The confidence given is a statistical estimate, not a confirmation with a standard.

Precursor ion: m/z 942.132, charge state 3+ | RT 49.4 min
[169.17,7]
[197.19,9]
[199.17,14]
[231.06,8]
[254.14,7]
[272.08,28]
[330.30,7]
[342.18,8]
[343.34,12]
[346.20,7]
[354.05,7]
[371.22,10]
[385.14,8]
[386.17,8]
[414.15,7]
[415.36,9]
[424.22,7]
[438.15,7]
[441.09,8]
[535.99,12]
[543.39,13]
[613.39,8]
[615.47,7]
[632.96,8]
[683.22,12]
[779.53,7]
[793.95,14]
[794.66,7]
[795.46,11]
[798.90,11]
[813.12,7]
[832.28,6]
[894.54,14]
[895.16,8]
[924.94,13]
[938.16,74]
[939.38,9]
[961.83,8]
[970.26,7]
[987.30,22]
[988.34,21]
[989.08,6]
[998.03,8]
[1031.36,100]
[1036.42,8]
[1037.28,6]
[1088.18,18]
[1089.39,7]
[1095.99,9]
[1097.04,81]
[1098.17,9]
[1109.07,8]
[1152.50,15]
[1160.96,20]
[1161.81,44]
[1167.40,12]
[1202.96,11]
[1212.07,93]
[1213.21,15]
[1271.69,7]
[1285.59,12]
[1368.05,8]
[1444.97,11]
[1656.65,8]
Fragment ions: no ion series assigned
Potential peptides: no confident match
Measured neutral mass: 2823.374 Da

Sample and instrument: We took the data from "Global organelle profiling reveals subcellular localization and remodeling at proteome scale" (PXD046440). Organisms in this study: Homo sapiens and Human coronavirus OC43. Recorded for this sample: strain: HEK293; material: cells. The proteins had been digested by trypsin. Precursors were fragmented using HCD; instrument: Orbitrap Fusion Lumos. Fragment tolerance: 0.5 m/z.